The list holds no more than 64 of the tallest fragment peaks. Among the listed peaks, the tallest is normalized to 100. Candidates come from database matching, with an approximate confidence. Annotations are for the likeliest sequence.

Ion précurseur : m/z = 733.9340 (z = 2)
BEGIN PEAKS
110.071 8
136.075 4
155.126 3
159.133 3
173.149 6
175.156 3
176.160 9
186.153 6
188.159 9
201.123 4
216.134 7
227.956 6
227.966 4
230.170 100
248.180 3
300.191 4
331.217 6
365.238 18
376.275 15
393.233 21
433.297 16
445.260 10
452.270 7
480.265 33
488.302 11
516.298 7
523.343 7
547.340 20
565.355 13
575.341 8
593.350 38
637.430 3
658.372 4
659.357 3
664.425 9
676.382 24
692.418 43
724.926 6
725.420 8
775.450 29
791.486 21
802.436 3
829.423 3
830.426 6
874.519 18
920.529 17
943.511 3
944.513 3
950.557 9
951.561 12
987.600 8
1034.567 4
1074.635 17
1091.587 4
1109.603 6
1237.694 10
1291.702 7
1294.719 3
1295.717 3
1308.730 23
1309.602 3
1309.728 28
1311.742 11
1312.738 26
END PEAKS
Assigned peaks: {"y1 +K(+229.16)": 376.275, "y2 +G": 433.297, "y3 +N": 547.340, "y4 +E": 676.382, "y5 +V": 775.450, "y6 +V": 874.519, "y7 +L": 987.600, "y8 +S": 1074.635, "b1 +(+229.16)-Y": 393.233, "b2 +S": 480.265, "b3 +L": 593.350, "b4 +V": 692.418, "b5 +V": 791.486, "b6 +E": 920.529, "b7 +N": 1034.567, "b8 +G": 1091.587, "y4-H2O": 658.372, "y4-NH3": 659.357, "b3-H2O": 575.341, "a1": 365.238, "a2": 452.270, "a3": 565.355, "a4": 664.425, "p-H2O 2+": 724.926, "p-NH3 2+": 725.420, "int. SL": 201.123, "int. SLV": 300.191, "immonium Y": 136.075, "whole tag": 230.170}
Call: (+229.16)-YSLVVENGK(+229.16) (99%)
Mods: a TMT 6/10/11-plex tag on the N-terminus and a TMT 6/10/11-plex tag on K9 | Molecular formula: C61[13C]8H113N13[15N]2O19 | Theoretical neutral mass: 1465.8546 Da | Intensity explained: 66% | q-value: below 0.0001 | Protein's organism: Drosophila melanogaster | Order taken from the database: none

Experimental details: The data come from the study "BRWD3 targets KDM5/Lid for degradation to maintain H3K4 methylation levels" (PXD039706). Sample: Drosophila melanogaster. Sample details: material: embryos; time: 18-24 h after egg laying; extract: anti-HA immunoprecipitation; mixed conditions: BRWD3-HA IP and Oregon-R control IP, 3 replicates each. The sample was digested using trypsin. Fragmentation by HCD; spectra measured on Orbitrap Fusion.